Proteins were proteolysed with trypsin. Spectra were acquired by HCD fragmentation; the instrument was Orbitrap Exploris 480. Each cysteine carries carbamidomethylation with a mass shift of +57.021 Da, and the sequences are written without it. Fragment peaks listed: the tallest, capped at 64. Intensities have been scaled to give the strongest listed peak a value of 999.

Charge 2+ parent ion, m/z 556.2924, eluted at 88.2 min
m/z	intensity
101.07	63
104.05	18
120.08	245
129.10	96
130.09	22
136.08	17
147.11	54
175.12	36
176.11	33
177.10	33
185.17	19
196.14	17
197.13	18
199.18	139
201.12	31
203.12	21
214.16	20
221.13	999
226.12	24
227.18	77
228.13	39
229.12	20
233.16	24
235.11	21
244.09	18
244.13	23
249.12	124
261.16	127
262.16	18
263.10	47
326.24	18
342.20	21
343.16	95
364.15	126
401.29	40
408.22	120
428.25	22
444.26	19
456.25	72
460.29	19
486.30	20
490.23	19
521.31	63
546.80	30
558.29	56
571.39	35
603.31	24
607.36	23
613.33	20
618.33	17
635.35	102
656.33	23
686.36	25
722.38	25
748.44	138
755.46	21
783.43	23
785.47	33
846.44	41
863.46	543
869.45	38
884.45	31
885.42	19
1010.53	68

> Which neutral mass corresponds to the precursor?
The neutral mass is 1110.570 Da, from (m/z − 1.00728) × 2.

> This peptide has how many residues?
Peptide length = 9 residues.

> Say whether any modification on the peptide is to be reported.
No modifications to list.

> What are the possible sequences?
TFDLNLFNK (prob. 0.99)

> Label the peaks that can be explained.
a2 221.13 | y7 863.46 | Imm-F 120.08 | y6 748.44 | y2 261.16 | b3 364.15 | b2 249.12 | y3 408.22 | y5 635.35 | y1-H2O 129.10 | DLN internal 343.16 | DLNL internal 456.25 | y8 1010.53 | y4 521.31 | y1 147.11 | FD internal 263.10 | y7-NH3 846.44 | LN internal 228.13 | DL-CO internal 201.12 | y2-NH3 244.13 | y1-NH3 130.09 | FD-CO internal 235.11 | DL internal 229.12 | FDLN internal 490.23 | y5-NH3 618.33

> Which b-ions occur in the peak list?
b2 and b3.

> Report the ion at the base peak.
m/z: 221.13 | Ion: a2 | Description: the first 2 residues (TF), charge 1+, minus CO

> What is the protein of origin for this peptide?
Large ribosomal subunit protein bL28 (rpmB, Q8A999, Bacteroides thetaiotaomicron), residues 28 to 36; number of other genes with the same peptide: 2.

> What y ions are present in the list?
y1, y2, y3, y4, y5, y6, y7 and y8.